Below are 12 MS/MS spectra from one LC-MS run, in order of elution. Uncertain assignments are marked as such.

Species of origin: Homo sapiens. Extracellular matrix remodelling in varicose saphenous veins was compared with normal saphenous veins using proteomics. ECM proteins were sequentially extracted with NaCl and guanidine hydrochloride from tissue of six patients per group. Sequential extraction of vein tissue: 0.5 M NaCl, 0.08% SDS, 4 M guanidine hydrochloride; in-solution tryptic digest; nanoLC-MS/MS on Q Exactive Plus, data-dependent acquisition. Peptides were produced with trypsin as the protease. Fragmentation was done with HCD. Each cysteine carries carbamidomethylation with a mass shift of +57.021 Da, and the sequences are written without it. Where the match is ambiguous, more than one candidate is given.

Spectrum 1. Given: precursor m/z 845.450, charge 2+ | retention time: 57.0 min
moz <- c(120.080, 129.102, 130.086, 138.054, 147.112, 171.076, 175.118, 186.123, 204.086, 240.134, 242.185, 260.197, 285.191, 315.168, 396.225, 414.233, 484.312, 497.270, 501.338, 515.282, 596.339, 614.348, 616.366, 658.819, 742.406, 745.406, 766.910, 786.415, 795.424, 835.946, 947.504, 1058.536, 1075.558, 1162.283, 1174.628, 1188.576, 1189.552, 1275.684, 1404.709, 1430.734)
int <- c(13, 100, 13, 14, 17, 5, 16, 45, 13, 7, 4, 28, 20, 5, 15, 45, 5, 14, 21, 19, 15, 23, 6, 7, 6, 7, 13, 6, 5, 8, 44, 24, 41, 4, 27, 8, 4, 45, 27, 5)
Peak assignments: 147.112 (y1); 260.197 (y2); 501.338 (y4); 616.366 (y5); 745.406 (y6); 947.504 (y8); 1075.558 (y9); 1174.628 (y10); 1275.684 (y11); 1404.709 (y12); 766.910 (y13^2); 795.424 (y14^2); 285.191 (b3); 414.233 (b4); 515.282 (b5); 614.348 (b6); 742.406 (b7); 1188.576 (b11); 658.819 (b12^2); 130.086 (y1-NH3); 242.185 (y2-H2O); 484.312 (y4-NH3); 1058.536 (y9-NH3); 786.415 (y14-H2O^2); 396.225 (b4-H2O); 497.270 (b5-H2O); 596.339 (b6-H2O); 129.102 (a2); 835.946 (precursor-H2O^2); 186.123 (int. GK); 315.168 (int. GKE)
Leading candidate: VGKETVQTTEDQILK selected as M+1
Confidence: 0.90
Chemical formula: C72H125N19O27; Matched intensity: 89%; Bonds covered: 13 of 14; Source protein: Vinculin (VCL, P18206); Location: 57-71; Observed mass: 1688.885 Da (M+1 peak)

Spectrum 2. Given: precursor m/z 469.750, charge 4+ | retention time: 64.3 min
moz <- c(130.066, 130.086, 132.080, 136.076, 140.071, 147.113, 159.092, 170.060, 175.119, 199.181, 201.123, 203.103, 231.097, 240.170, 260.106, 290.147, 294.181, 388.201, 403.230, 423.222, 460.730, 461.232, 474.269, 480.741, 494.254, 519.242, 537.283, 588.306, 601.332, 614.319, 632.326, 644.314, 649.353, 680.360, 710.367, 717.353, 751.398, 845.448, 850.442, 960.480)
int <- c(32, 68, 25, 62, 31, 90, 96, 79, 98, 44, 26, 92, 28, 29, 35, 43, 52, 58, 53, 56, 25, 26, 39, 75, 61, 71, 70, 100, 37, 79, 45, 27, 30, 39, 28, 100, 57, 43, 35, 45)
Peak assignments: 175.119 (y1); 290.147 (y2); 403.230 (y3); 474.269 (y4); 588.306 (y5); 717.353 (y6); 845.448 (y7); 423.222 (y7^2); 960.480 (y8); 480.741 (y8^2); 537.283 (y9^2); 601.332 (y10^2); 649.353 (y11-NH3^2)
Leading candidate: (+43.01)-KMQMLKLDKENAIDR
Confidence: 0.50
Also possible: (+43.01)-KMQMLKLDKENALDR (confidence 0.45)
Observed mass: 1874.971 Da

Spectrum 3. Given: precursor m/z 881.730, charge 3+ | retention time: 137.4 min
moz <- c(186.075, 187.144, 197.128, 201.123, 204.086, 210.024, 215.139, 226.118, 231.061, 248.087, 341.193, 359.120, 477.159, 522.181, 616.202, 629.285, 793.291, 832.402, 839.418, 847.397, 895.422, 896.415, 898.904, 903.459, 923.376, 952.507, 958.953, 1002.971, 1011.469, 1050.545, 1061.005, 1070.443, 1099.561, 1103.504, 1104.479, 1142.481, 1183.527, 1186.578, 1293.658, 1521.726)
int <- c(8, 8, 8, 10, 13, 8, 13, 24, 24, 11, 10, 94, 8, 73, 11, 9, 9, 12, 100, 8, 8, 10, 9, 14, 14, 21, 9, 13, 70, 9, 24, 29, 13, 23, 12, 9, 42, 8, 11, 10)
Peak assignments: 341.193 (y3); 629.285 (y5); 839.418 (y7); 952.507 (y8); 1099.561 (y9); 1293.658 (y11); 898.904 (y15^2); 1011.469 (y17^2); 1061.005 (y18^2); 231.061 (b2); 359.120 (b3); 522.181 (b4); 1002.971 (y17-NH3^2); 1142.481 (b19-H2O^2); 197.128 (int. VP); 226.118 (int. PQ); 616.202 (int. PQCDD)
Leading candidate: DDQYVPQCDDLGHFIPLQCHGK selected as M+1
Confidence: 0.90
Chemical formula: C114H168N32O37S2; Matched intensity: 64%; Bonds covered: 11 of 21; Source protein: Nidogen-2 (NID2, Q14112); Location: 1036-1057; Observed mass: 2642.168 Da (M+1 peak)

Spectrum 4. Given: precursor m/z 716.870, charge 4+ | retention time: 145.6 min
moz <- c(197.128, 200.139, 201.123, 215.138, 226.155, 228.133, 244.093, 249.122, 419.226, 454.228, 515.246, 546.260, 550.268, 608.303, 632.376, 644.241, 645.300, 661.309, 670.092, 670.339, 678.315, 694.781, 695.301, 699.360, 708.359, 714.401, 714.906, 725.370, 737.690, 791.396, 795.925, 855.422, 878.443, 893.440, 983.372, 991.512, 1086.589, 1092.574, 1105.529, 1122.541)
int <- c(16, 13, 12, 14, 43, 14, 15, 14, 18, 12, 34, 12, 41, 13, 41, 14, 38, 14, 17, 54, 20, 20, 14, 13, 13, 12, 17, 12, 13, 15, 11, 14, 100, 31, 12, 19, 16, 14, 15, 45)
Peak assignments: 419.226 (y4); 550.268 (y5); 878.443 (y8); 1092.574 (y10)
Leading candidate: (+42.01)-DIYDQKLTLQPVDNSTISLQMGTNK
Confidence: 0.90
Chemical formula: C123H202N32O44S; Matched intensity: 20%; Bonds covered: 4 of 24; Source protein: Calponin-3 (CNN3, Q15417); Location: 227-251; Observed mass: 2863.451 Da

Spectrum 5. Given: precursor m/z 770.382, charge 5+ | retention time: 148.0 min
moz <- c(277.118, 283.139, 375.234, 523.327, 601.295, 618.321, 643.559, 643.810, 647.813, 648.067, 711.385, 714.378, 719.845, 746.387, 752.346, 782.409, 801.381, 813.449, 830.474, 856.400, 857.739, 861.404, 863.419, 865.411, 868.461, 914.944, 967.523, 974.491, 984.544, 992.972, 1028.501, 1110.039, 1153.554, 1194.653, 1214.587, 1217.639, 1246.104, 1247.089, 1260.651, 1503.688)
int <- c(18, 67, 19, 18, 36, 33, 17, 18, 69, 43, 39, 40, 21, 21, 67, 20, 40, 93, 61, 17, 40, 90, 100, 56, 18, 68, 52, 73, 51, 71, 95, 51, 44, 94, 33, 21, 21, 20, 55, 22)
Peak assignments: 375.234 (y3); 868.461 (y7); 1214.587 (y10); 719.845 (y12^2); 801.381 (y13^2); 865.411 (y14^2); 914.944 (y15^2); 992.972 (y17^2); 1028.501 (y18^2); 1110.039 (y19^2); 1153.554 (y20^2); 1246.104 (y22^2); 863.419 (y23^3); 601.295 (b5); 714.378 (b6); 813.449 (b7); 984.544 (b8); 1260.651 (b10); 856.400 (y14-H2O^2); 967.523 (b8-NH3); 277.118 (int. FE); 283.139 (int. PGQ)
Leading candidate: LSRDELVK(+43.01)FEPGQSYAGVVQYSHSQMQEHVSLR
Confidence: 0.99
Chemical formula: C167H259N49O54S; Matched intensity: 58%; Bonds covered: 17 of 32; Source protein: Collagen alpha-1(VI) chain (COL6A1, P12109); Location: 645-677; Observed mass: 3846.874 Da

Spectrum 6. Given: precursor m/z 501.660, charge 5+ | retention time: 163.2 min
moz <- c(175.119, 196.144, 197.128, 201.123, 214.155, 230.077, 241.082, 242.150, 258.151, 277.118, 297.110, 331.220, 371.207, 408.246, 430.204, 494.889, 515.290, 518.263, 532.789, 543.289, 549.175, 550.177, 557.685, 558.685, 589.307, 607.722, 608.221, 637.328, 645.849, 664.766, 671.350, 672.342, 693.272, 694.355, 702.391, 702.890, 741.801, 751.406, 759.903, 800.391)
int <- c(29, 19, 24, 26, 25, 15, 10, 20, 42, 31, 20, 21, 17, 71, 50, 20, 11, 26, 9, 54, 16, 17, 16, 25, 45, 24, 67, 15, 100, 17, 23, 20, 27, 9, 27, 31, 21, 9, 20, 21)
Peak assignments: 175.119 (y1); 331.220 (y2); 589.307 (y9^2); 645.849 (y10^2); 702.391 (y11^2); 759.903 (y12^2); 430.204 (b4); 543.289 (b5); 671.350 (b6); 800.391 (b7); 515.290 (a5); 702.890 (y11^2 iso1)
Leading candidate: GRDTLQEANDILNNLKDFDRR selected as M+1
Confidence: 0.90
Chemical formula: C104H171N35O37; Matched intensity: 40%; Bonds covered: 10 of 20; Source protein: Laminin subunit gamma-1 (LAMC1, P11047); Location: 1356-1376; Observed mass: 2503.264 Da (M+1 peak)

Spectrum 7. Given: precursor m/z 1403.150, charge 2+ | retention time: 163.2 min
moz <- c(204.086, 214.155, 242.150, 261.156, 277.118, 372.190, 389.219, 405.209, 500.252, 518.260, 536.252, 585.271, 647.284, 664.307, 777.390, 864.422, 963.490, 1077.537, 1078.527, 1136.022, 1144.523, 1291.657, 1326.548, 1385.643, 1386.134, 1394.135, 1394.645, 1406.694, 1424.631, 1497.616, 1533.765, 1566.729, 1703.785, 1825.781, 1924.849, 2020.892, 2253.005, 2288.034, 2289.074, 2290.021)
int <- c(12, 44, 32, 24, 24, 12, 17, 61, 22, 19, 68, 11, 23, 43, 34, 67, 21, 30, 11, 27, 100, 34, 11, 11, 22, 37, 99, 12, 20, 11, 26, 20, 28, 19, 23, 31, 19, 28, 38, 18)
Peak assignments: 261.156 (y2); 405.209 (y4); 536.252 (y5); 664.307 (y6); 777.390 (y7); 864.422 (y8); 963.490 (y9); 1077.537 (y10); 1291.657 (y12); 1406.694 (y13); 1566.729 (y14); 1703.785 (y15); 2020.892 (y18); 2288.034 (y21); 1144.523 (y21^2); 242.150 (b2); 389.219 (b3); 518.260 (b4); 647.284 (y6-NH3); 1136.022 (y21-NH3^2); 372.190 (b3-NH3); 500.252 (b4-H2O); 1497.616 (b13-NH3); 1825.781 (b16-NH3); 1924.849 (b17-NH3); 2253.005 (b20-NH3); 214.155 (a2); 1394.135 (precursor-H2O^2); 1394.645 (precursor-NH3^2); 277.118 (int. FE); 585.271 (int. PGLGME)
Leading candidate: QIFEPGLGMEHCDTLNVSLQMGSNK
Confidence: 0.99
Chemical formula: C118H189N33O40S3; Matched intensity: 86%; Bonds covered: 16 of 24; Source protein: Calponin-1 (CNN1, P51911); Location: 227-251; Observed mass: 2804.285 Da

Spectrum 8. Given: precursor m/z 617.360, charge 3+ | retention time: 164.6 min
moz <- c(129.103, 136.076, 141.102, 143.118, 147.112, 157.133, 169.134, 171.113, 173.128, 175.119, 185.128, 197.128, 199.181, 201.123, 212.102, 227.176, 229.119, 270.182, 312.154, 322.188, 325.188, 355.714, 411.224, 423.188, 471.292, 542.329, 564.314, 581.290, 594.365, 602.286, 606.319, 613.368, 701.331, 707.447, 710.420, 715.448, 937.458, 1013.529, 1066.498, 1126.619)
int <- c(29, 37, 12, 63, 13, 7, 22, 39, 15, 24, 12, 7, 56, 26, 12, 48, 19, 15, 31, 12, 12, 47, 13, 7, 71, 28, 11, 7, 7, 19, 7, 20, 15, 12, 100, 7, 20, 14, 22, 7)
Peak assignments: 147.112 (y1); 471.292 (y4); 542.329 (y5); 613.368 (y6); 710.420 (y7); 355.714 (y7^2); 1013.529 (y10); 1126.619 (y11); 270.182 (b2); 707.447 (b7-NH3); 129.103 (a1); 325.188 (int. PNL); 564.314 (int. PAAPNL)
Leading candidate: (+43.01)-LLLAAKALSTDPAAPNLK
Confidence: 0.90
Chemical formula: C83H144N22O25; Matched intensity: 40%; Bonds covered: 8 of 17; Source protein: Talin-1 (TLN1, Q9Y490); Location: 1315-1332; Observed mass: 1849.058 Da

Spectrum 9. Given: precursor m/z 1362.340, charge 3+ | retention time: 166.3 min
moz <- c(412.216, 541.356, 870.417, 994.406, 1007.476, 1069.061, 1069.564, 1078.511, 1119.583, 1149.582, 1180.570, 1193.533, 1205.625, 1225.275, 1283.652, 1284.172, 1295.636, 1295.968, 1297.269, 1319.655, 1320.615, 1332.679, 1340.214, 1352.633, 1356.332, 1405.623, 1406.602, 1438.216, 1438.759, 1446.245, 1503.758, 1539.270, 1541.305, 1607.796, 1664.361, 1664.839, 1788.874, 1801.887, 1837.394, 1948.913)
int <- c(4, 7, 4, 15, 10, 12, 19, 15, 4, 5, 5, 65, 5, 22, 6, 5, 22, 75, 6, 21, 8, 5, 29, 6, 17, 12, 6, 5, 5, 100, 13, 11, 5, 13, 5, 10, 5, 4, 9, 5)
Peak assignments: 541.356 (y4); 1069.061 (y18^2); 1205.625 (y20^2); 1283.652 (y22^2); 1340.214 (y23^2); 1446.245 (y25^2); 1503.758 (y26^2); 1539.270 (y27^2); 1607.796 (y28^2); 1664.361 (y29^2); 1295.636 (y35^3); 412.216 (b4); 870.417 (b9); 1007.476 (b10); 1078.511 (b11); 1193.533 (b12); 1405.623 (b14); 1356.332 (precursor-NH3^3); 1069.564 (y18^2 iso1); 1295.968 (y35^3 iso1)
Leading candidate: KAPDAGGCLHADPDLGVLCPTGCQLQEALLQQERPIR selected as M+1
Confidence: 0.90
Chemical formula: C172H283N53O56S3; Matched intensity: 74%; Bonds covered: 12 of 36; Source protein: Fibrinogen beta chain (FGB, P02675); Location: 88-124; Observed mass: 4083.998 Da (M+1 peak)

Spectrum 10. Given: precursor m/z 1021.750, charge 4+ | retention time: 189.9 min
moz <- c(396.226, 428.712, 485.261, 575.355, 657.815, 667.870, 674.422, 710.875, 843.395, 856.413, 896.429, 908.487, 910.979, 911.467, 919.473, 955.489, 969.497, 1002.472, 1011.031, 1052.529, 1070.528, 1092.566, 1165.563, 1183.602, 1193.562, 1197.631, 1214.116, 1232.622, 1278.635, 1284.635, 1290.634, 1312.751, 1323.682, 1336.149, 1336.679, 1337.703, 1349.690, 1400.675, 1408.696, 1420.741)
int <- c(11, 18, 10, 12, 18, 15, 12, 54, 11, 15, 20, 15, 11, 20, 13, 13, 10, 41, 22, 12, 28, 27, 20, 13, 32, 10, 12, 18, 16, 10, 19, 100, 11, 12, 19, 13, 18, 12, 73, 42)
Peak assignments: 575.355 (y5); 674.422 (y6); 1408.696 (y12); 910.979 (y16^2); 1011.031 (y18^2); 1092.566 (y19^2); 1214.116 (y21^2); 1278.635 (y22^2); 1336.149 (y23^2); 1400.675 (y24^2); 1290.634 (y34^3); 955.489 (b9); 1070.528 (b10); 1183.602 (b11); 1284.635 (b12)
Leading candidate: DVPGDRTTIDLTEDEN(+0.98)QYSIGNLKPDTEYEVSLISR
Confidence: 0.45
Also possible: DVPGDRTTIDLTEDENQ(+0.98)YSIGNLKPDTEYEVSLISR (confidence 0.30); DVPGDRTTIDLTEDENQYSIGNLKPDTEYEVSLISR selected as M+1 (confidence 0.10)
Source protein: Tenascin (TNC, P24821); Location: 841-876; Observed mass: 4082.971 Da

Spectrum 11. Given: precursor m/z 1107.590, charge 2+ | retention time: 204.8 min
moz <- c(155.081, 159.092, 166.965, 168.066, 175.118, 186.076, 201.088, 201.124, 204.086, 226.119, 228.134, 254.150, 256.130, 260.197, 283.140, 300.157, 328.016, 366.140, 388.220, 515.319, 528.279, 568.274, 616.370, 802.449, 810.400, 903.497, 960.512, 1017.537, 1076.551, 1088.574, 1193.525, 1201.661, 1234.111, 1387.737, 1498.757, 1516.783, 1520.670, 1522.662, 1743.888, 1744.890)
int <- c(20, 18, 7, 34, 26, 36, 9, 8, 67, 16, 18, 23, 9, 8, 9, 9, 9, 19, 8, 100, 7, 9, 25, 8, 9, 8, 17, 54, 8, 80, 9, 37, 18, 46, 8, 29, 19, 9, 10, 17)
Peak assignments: 260.197 (y2); 515.319 (y5); 616.370 (y6); 802.449 (y7); 903.497 (y8); 960.512 (y9); 1017.537 (y10); 1088.574 (y11); 1201.661 (y12); 1387.737 (y13); 1516.783 (y14); 201.088 (b2); 300.157 (b3); 1498.757 (y14-H2O); 568.274 (b5-NH3); 810.400 (b7-NH3); 228.134 (int. NL); 256.130 (int. PSA); 528.279 (int. K(+43.01)NLE); 159.092 (immonium W)
Leading candidate: EAVK(+43.01)NLEWIAGGTWTPSALK
Confidence: 0.75
Also possible: (+43.01)-EAVKNLEWIAGGTWTPSALK (confidence 0.15)
Source protein: Collagen alpha-2(VI) chain (COL6A2, P12110); Location: 689-708; Observed mass: 2213.165 Da

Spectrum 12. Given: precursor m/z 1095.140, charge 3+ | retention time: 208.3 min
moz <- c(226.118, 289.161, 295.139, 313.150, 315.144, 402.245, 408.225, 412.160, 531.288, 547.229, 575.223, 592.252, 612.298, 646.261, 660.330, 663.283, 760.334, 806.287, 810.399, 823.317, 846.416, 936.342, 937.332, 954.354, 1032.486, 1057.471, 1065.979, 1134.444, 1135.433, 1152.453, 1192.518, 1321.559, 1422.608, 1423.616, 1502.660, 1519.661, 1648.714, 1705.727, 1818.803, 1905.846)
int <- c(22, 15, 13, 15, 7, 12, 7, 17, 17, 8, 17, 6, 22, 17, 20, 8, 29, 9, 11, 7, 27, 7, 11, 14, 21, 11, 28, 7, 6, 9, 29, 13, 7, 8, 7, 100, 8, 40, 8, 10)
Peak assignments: 289.161 (y2); 402.245 (y3); 531.288 (y4); 660.330 (y5); 846.416 (y6); 1032.486 (y7); 1192.518 (y8); 1321.559 (y9); 1422.608 (y10); 1519.661 (y11); 760.334 (y11^2); 1648.714 (y12); 1705.727 (y13); 1818.803 (y14); 1905.846 (y15); 1065.979 (y17^2); 315.144 (b2); 592.252 (b4); 663.283 (b5); 823.317 (b6); 954.354 (b7); 1152.453 (b9); 1057.471 (y17-NH3^2); 412.160 (b3-NH3); 575.223 (b4-NH3); 646.261 (b5-NH3); 806.287 (b6-NH3); 936.342 (b7-H2O); 937.332 (b7-NH3); 1134.444 (b9-H2O); 1135.433 (b9-NH3); 226.118 (int. PQ); 295.139 (int. PQS-H2O); 313.150 (int. PQS); 612.298 (int. PQSLGE); 1423.616 (y10 iso1)
Leading candidate: QWNYACMPTPQSLGEPTECWWEEINR selected as M+1
Confidence: 0.90
Chemical formula: C144H204N38O45S3; Matched intensity: 95%; Bonds covered: 20 of 25; Source protein: Dermatopontin (DPT, Q07507); Location: 72-97; Observed mass: 3282.398 Da (M+1 peak)